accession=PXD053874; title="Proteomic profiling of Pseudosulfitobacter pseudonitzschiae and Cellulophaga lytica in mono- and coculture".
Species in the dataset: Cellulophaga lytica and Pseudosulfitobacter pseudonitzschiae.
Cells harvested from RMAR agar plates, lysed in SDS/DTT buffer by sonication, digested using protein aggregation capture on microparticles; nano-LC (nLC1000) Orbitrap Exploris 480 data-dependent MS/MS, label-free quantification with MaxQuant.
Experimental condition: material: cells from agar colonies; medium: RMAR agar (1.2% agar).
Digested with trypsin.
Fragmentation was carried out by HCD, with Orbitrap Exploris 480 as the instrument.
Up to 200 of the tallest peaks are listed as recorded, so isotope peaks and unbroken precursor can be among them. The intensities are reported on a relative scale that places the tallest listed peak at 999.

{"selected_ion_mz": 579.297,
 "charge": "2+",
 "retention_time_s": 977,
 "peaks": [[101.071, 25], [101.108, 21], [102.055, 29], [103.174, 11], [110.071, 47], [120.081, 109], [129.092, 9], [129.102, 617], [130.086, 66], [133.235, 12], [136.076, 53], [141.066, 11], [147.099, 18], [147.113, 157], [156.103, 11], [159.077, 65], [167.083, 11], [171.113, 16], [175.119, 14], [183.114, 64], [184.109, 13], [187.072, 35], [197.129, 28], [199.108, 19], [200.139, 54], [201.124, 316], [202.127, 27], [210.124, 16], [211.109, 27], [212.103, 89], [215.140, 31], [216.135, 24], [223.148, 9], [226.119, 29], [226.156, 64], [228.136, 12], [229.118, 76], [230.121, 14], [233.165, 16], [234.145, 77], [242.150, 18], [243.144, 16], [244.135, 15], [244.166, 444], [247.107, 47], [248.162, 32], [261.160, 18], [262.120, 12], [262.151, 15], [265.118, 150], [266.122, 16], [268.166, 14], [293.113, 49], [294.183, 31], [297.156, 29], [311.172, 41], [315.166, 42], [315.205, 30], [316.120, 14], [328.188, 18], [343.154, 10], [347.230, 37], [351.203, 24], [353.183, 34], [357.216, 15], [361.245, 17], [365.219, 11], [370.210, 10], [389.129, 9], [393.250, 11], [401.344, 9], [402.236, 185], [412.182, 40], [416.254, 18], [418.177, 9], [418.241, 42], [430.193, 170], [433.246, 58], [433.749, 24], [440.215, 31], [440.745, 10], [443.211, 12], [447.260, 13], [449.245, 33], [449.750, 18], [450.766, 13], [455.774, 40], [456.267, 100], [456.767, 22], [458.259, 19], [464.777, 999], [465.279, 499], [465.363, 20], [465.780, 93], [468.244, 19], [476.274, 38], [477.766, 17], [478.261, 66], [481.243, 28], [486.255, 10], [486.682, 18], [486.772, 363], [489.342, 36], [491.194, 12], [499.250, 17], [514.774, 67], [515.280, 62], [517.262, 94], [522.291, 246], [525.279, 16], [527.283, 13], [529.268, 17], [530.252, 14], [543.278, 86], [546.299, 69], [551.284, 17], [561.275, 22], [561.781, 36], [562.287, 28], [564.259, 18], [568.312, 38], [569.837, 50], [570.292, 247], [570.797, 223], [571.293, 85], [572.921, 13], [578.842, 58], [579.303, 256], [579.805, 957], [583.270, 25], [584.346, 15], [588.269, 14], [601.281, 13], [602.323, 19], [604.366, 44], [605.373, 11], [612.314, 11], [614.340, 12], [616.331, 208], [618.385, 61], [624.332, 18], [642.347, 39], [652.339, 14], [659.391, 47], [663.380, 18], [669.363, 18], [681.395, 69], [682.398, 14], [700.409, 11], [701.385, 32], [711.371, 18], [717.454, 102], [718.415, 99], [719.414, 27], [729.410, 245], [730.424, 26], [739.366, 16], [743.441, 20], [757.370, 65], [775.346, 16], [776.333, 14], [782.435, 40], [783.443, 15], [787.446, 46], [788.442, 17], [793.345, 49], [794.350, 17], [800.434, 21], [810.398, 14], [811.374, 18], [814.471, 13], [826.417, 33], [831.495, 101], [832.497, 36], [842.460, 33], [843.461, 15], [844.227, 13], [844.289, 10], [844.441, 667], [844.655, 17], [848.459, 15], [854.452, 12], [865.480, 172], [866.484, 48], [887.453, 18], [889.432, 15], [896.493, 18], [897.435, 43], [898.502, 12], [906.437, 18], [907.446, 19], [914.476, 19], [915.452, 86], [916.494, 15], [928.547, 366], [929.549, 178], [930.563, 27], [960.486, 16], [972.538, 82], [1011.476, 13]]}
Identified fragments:
147.113: y1 +K
234.145: y2 +S
347.230: y3 +L
476.274: y4 +E
604.366: y5 +K
718.415: y6 +N
865.480: y7 +F
433.246: y7++
514.774: y8++ +Y
293.113: b2 +EY
811.374: b6
1011.476: b8 +LS
129.102: y1-H2O
130.086: y1-NH3
216.135: y2-H2O
458.259: y4-H2O
700.409: y6-H2O
701.385: y6-NH3
848.459: y7-NH3
793.345: b6-H2O
906.437: b7-H2O
102.055: a1
265.118: a2
412.182: a3
570.292: p-H2O++
101.108: immonium K
120.081: immonium F
136.076: immonium Y
266.122: a2 isotope
433.749: y7++ isotope
515.280: y8++ isotope
570.797: p-H2O++ isotope
605.373: y5 isotope
719.414: y6 isotope
794.350: b6-H2O isotope
866.484: y7 isotope
907.446: b7-H2O isotope
Proposed peptides:
  EYFNKELSK	0.99
Modifications: none
Chemical formula: C53H80N12O17
Calculated mass: 1156.5764 Da
Protein: Lon protease (lon, F0RGJ1)
Protein positions: 301-309
Organism: Cellulophaga lytica
Order taken from the database: none
Probable co-eluting peptide: DAKDIVDSAPK/2 at m/z 579.80, with b2 187.072, y2 244.166, b3 315.166, y3 315.205, y4 402.236, b4 430.193, y5 517.262, b5 543.278, y6 616.331, b6 642.347, y7 729.410, b7 757.370, y8 844.441, y9 972.538